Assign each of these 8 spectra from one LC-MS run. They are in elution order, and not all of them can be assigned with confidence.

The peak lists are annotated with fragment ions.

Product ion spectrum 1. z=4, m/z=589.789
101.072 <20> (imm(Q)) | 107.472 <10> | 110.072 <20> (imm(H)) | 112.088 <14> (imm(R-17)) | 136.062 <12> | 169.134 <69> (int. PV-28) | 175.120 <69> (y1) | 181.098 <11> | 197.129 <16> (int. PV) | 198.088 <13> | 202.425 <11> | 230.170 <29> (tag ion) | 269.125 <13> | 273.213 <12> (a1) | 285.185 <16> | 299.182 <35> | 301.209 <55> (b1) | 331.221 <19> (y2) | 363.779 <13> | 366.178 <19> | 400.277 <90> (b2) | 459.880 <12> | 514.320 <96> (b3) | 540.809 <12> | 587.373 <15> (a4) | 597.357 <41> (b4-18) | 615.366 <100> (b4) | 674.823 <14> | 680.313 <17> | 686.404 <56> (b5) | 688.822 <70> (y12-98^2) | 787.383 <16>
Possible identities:
1) (+229.16)-AVNTAPVPGQT(+79.97)PHDESDRR - uncertain, 55%
2) (+229.16)-AVNTAPVPGQTPHDES(+79.97)DRR - outside chance, 35%
Same sequence; the site is what is uncertain.
Protein: Synaptotagmin-7 (Syt7, Q9R0N7)

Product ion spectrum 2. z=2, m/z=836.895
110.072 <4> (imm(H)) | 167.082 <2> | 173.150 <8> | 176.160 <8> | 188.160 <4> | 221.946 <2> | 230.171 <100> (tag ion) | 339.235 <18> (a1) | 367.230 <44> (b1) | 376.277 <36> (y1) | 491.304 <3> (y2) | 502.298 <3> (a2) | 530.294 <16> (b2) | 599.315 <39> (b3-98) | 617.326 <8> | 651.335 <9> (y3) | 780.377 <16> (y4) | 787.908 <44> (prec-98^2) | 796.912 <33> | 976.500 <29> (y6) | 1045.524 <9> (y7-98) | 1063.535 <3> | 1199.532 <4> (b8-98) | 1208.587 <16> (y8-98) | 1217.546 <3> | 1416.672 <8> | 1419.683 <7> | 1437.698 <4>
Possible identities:
1) (+229.16)-HYS(+79.97)PVEC(+57.02)DK(+229.16) - secure, 99%
Chemical formula: C64[13C]8H112N15[15N]2O24PS; Bonds covered: 7 of 8; Protein: Disks large homolog 2 (Dlg2, Q91XM9)

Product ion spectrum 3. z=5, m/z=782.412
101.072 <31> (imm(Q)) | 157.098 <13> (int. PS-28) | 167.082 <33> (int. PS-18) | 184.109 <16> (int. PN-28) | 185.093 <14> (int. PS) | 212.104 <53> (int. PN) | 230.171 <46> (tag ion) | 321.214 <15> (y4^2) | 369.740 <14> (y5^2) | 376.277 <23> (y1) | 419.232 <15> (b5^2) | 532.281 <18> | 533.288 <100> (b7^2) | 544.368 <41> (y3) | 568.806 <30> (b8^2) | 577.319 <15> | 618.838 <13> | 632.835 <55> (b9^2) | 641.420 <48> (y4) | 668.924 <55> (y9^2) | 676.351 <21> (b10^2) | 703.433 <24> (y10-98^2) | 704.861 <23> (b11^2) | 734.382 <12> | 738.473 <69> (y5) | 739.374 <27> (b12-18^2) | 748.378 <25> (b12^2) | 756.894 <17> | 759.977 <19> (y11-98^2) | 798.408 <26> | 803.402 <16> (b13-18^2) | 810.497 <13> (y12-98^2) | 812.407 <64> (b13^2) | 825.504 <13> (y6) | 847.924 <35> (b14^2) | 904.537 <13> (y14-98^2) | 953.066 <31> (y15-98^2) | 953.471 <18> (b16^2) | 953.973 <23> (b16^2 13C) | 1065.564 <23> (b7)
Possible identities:
1) (+229.16)-REHANIDAQSGSQAPNPSTTIS(+79.97)PGK(+229.16)SPPPAK(+229.16) - probable, 95%
Chemical formula: C156[13C]12H275N45[15N]3O56P; Bonds covered: 16 of 30; Protein: NAD-dependent protein deacetylase sirtuin-2 (Sirt2, Q8VDQ8)

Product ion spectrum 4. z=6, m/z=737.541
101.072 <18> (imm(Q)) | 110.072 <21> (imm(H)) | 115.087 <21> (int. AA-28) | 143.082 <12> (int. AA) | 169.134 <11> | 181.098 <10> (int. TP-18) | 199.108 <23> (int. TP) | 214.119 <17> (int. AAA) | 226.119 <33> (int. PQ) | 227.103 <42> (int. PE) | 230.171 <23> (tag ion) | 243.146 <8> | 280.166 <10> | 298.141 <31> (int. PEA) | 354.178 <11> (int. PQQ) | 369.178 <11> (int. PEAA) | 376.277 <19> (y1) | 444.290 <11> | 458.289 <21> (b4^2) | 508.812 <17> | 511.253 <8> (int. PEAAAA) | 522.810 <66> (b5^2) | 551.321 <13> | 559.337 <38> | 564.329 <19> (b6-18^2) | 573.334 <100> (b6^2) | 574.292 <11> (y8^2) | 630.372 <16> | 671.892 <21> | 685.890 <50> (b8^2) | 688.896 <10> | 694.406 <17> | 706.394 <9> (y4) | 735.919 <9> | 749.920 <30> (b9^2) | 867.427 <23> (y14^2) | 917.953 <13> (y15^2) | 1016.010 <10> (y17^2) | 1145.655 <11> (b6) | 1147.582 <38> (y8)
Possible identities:
1) (+229.16)-K(+229.16)AQEETPQQPEAAAAVTT(+79.97)PVTPAGHSHPETNSNEK(+229.16) - favoured, 75%
2) (+229.16)-K(+229.16)AQEETPQQPEAAAAVT(+79.97)TPVTPAGHSHPETNSNEK(+229.16) - outside chance, 15%
Same sequence; the site is what is uncertain.
Protein: Band 4.1-like protein 1 (Epb41l1, Q9Z2H5)

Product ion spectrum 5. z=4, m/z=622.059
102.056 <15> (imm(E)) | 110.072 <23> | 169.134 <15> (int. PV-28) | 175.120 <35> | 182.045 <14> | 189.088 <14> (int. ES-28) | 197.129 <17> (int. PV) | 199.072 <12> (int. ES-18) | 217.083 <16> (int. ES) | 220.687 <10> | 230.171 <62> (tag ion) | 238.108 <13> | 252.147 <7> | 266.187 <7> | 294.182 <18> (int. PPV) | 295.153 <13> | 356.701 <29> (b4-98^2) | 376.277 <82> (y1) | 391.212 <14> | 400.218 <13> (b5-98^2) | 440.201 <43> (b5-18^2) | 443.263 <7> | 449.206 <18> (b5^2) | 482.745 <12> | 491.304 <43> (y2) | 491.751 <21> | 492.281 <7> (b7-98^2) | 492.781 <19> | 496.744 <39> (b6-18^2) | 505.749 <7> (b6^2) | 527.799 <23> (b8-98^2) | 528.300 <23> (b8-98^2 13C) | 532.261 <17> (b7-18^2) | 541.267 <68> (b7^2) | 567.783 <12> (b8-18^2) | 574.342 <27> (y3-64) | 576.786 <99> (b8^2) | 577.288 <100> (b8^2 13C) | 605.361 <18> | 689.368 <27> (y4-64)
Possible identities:
1) (+229.16)-RQS(+79.97)ESIAAPPVASEDM(+15.99)DK(+229.16) - favoured, 75%
2) (+229.16)-RQSES(+79.97)IAAPPVASEDM(+15.99)DK(+229.16) - outside chance, 15%
Same sequence; the site is what is uncertain.
Protein: DmX-like protein 2 (Dmxl2, Q8BPN8)

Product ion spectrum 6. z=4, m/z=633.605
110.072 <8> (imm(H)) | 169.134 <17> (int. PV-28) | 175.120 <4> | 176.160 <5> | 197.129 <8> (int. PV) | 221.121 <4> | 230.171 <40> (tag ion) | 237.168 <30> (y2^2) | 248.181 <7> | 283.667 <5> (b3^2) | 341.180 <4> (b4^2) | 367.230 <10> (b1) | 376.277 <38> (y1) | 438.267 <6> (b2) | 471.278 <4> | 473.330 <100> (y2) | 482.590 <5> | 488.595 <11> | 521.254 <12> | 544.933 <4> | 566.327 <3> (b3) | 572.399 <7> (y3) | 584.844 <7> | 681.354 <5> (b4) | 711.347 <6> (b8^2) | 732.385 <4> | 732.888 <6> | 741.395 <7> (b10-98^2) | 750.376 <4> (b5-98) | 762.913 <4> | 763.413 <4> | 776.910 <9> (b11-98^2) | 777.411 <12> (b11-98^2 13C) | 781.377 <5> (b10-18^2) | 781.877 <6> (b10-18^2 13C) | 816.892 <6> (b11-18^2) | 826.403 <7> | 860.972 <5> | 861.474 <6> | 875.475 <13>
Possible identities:
1) (+229.16)-HAQDS(+79.97)SK(+229.16)EGTAPVLVPK(+229.16) - favoured, 70%
2) (+229.16)-HAQDSS(+79.97)K(+229.16)EGTAPVLVPK(+229.16) - outside chance, 25%
Same sequence; the site is what is uncertain.
Protein: Voltage-dependent N-type calcium channel subunit alpha-1B (Cacna1b, O55017)

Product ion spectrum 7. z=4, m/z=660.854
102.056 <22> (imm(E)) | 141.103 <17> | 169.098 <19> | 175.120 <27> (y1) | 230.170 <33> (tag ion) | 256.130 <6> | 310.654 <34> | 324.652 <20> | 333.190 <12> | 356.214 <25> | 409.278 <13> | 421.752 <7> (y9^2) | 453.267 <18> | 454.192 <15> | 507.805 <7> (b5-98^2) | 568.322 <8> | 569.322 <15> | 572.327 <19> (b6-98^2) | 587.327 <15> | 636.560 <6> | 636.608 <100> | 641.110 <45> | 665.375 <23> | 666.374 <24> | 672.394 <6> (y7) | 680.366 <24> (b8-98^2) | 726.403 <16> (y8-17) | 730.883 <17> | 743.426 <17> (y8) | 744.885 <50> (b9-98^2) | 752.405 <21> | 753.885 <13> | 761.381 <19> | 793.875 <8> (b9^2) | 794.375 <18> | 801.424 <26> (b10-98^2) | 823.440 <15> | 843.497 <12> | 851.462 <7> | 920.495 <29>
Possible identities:
1) (+229.16)-ETK(+229.16)S(+79.97)QESEELVVAGGGGLRR - uncertain, 55%
2) (+229.16)-ET(+79.97)K(+229.16)SQESEELVVAGGGGLRR - uncertain, 40%
Same sequence; the site is what is uncertain.
Protein: Protein piccolo (Pclo, Q9QYX7)

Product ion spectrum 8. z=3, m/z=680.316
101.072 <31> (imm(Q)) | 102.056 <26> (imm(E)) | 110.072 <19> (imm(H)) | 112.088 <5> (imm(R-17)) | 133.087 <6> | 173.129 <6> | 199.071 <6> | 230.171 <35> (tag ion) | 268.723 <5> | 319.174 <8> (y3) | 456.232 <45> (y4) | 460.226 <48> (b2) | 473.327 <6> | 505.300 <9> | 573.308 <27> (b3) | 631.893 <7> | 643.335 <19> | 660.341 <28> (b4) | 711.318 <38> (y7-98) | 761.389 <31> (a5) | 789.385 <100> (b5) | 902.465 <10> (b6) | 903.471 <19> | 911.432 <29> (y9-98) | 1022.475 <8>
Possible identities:
1) (+229.16)-DDISEIQSLAS(+79.97)DHSGR - probable, 95%
Chemical formula: C77[13C]4H133N23[15N]O35P; Bonds covered: 7 of 15; Protein: Tight junction protein 1 (Tjp1, P39447)

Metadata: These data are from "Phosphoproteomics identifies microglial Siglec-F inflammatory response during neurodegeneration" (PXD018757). Sample from Mus musculus. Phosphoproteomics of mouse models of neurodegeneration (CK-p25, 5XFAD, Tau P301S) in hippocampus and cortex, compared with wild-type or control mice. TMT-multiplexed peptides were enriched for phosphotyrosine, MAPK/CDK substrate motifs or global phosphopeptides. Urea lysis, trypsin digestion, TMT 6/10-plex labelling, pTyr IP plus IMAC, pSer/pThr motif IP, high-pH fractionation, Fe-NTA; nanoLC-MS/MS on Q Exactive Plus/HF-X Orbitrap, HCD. Experimental condition: method: TMT labelled, phosphopeptide enrichment, LC-MS/MS. Proteins were cut into peptides with trypsin. Frag. method: HCD.